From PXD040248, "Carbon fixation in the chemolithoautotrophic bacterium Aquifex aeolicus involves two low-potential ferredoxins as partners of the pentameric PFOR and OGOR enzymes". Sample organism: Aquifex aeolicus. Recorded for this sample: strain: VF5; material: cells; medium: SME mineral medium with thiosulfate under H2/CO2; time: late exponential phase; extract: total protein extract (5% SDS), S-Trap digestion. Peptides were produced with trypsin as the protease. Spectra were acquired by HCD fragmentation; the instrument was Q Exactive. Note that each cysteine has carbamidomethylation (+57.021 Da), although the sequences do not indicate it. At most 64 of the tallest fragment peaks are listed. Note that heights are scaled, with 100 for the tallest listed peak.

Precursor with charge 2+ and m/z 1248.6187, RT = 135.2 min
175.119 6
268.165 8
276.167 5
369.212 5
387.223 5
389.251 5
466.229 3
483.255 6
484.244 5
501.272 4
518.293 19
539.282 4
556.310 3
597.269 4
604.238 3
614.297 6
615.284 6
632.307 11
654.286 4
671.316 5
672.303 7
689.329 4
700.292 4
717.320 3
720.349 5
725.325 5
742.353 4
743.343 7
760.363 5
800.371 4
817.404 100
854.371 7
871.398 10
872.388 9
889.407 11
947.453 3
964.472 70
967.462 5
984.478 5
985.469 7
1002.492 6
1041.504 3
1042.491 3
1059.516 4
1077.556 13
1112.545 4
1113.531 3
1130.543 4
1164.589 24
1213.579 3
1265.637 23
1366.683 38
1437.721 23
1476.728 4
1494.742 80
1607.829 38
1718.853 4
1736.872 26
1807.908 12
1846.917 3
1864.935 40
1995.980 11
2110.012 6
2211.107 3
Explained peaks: y1 = 175.119; b3-H2O = 268.165; y2 = 276.167; b4-H2O = 369.212; b4 = 387.223; y3 = 389.251; b5-H2O = 483.255; b5-NH3 = 484.244; b5 = 501.272; y4 = 518.293; b6-H2O = 614.297; b6-NH3 = 615.284; b6 = 632.307; b7-H2O = 671.316; b7-NH3 = 672.303; b7 = 689.329; y6 = 720.349; b8-H2O = 742.353; b8-NH3 = 743.343; b8 = 760.363; y7-NH3 = 800.371; y7 = 817.404; b9-H2O = 871.398; b9-NH3 = 872.388; b9 = 889.407; y8-NH3 = 947.453; y8 = 964.472; b10-H2O = 984.478; b10-NH3 = 985.469; b10 = 1002.492; b11-H2O = 1041.504; b11-NH3 = 1042.491; b11 = 1059.516; y9 = 1077.556; b12-H2O = 1112.545; b12-NH3 = 1113.531; b12 = 1130.543; y10 = 1164.589; b13-H2O = 1213.579; y11 = 1265.637; y12 = 1366.683; y13 = 1437.721; y14-H2O = 1476.728; y14 = 1494.742; y15 = 1607.829; y16-H2O = 1718.853; y16 = 1736.872; y17 = 1807.908; y18 = 1864.935; y19 = 1995.980; y20 = 2110.012
Likeliest peptide: ATITNMGAELGATTSIFPSDEITR, confident, 99%
Formula: C106H174N28O39S
Share of listed intensity explained: 93%
Cleavages seen: 19 of 23
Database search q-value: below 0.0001
Source protein: Aconitate hydratase A (aco, O67656)